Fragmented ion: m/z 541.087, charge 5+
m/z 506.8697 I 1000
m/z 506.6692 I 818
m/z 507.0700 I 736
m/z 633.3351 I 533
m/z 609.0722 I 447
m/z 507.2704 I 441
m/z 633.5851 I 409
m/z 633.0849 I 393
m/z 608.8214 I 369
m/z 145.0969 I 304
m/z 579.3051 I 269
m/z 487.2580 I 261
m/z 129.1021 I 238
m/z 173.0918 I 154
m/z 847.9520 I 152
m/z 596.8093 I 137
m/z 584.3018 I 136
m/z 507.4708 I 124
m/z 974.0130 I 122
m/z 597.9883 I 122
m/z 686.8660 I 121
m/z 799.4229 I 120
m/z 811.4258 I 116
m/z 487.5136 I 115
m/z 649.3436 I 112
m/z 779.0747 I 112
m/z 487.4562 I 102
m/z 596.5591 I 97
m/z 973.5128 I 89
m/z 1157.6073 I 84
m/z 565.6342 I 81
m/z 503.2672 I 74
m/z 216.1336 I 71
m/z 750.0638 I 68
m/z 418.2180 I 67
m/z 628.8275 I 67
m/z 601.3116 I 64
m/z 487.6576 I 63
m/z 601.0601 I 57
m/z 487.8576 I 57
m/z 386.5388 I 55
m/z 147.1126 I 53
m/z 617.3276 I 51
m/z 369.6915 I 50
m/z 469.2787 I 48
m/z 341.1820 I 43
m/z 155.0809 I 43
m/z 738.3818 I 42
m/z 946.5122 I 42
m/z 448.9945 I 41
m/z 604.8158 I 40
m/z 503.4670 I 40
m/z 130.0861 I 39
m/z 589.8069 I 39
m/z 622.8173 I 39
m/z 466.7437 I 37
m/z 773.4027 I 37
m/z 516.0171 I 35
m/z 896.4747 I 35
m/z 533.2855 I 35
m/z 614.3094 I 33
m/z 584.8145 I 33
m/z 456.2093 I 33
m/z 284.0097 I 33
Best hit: TAPPSSSKPGPPPQSKPNSSFRPPQK
Certainty: 99%
Molecular formula: C119H189N35O37
Calculated mass: 2700.3984 Da
Intensity explained: 66%
Protein: Serine/threonine-protein kinase PAK 6 (PAK6, Q9NQU5)
Precursor neutral mass: 2700.399 Da
Stretches of unproven order: T1-A2, S6-K8, P9-G10, S15-K16, P17-N18, S19-R22, P23-Q25
Matched peaks:
506.8697 y24^5 iso1
506.6692 y24^5
507.0700 y24^5 iso2
507.2704 y24^5 iso3
145.0969 a2
579.3051 y10++
487.2580 y23^5
129.1021 y1-H2O
173.0918 b2
847.9520 y15++
584.3018 internal PPSSSK
974.0130 y18++ iso1
597.9883 y16+++
686.8660 y12++
799.4229 y14++
811.4258 y23+++
649.3436 y18+++
779.0747 y22+++
487.4562 y23^5 iso1
973.5128 y18++
1157.6073 y10
565.6342 y15+++
750.0638 y21+++
418.2180 b9-H2O++
601.3116 b13++
487.6576 y23^5 iso2
487.8576 y23^5 iso3
386.5388 y10+++
147.1126 y1
369.6915 b8-H2O++
469.2787 y4
155.0809 b2-H2O
738.3818 b8-H2O
946.5122 y8
130.0861 y1-NH3
896.4747 y16++
533.2855 y14+++
456.2093 internal PPSSS

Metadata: Source organism: Homo sapiens. Fragmentation: HCD.